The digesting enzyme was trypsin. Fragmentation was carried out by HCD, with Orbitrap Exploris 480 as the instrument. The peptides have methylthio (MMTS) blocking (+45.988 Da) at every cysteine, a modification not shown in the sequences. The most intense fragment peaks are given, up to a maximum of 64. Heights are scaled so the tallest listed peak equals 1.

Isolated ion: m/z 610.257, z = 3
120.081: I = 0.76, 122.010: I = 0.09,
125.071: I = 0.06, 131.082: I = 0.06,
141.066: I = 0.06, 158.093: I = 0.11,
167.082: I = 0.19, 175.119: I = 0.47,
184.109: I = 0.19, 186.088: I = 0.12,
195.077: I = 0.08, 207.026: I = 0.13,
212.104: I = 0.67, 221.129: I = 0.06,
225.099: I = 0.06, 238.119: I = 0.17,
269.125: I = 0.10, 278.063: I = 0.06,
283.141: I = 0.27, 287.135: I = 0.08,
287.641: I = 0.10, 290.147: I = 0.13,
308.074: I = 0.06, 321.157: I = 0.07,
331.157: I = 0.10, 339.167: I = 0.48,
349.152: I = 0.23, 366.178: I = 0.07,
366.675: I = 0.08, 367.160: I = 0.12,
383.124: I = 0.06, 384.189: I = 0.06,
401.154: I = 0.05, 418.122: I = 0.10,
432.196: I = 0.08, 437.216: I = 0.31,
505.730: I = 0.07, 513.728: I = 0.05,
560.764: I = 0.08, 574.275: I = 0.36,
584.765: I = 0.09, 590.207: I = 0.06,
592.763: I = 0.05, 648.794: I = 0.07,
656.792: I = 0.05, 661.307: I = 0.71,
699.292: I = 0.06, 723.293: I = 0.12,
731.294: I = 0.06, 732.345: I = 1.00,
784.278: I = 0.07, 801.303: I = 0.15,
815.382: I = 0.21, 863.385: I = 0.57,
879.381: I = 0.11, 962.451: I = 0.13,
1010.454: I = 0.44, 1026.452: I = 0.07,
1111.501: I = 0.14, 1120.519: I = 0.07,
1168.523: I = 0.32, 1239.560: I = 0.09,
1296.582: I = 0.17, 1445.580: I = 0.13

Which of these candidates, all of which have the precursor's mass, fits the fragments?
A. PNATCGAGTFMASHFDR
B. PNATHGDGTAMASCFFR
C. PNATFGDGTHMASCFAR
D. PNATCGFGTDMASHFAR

Final answer: A, PNATCGAGTFMASHFDR.

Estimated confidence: 99%
Peak assignments: y1 = 175.119 | y2 = 290.147 | y3 = 437.216 | y4 = 574.275 | y4 2+ = 287.641 | y5 = 661.307 | y5 2+ = 331.157 | y6 = 732.345 | y6 2+ = 366.675 | y7 = 863.385 | y7 2+ = 432.196 | y8 = 1010.454 | y8 2+ = 505.730 | y9 = 1111.501 | y10 = 1168.523 | y10 2+ = 584.765 | y11 = 1239.560 | y12 = 1296.582 | y12 2+ = 648.794 | y13 = 1445.580 | y13 2+ = 723.293 | b2 = 212.104 | b3 = 283.141 | b4 = 384.189 | b6 = 590.207 | y1-NH3 = 158.093 | b2-NH3 = 195.077 | b4-H2O = 366.178 | b4-NH3 = 367.160 | b9-H2O = 801.303 | a2 = 184.109 | NA internal = 186.088 | CG internal = 207.026 | SH internal = 225.099 | NAT-H2O internal = 269.125 | CGA internal = 278.063 | NAT internal = 287.135 | TCG internal = 308.074 | imm. F = 120.081